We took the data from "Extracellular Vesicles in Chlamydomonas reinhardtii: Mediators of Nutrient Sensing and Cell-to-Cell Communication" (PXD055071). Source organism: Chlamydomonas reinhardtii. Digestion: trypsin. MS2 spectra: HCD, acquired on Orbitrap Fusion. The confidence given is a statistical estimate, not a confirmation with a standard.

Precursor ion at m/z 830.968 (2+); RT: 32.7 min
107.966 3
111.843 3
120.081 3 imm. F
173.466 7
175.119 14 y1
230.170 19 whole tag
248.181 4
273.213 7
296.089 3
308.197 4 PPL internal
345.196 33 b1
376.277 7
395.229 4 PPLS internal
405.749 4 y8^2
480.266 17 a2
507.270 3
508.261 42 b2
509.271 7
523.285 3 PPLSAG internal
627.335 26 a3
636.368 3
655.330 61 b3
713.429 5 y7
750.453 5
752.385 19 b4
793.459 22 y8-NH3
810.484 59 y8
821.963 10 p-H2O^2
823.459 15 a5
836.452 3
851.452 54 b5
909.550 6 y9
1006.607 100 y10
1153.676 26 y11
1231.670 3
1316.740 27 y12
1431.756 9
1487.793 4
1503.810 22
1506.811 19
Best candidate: (tmt)-DYFPVPPLSAGLR
Est. probability: 0.99
Molecular formula: C76[13C]4H122N17[15N]O20
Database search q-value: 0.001
Observed mass: 1659.921 Da
Stretches of unproven order: P7-L12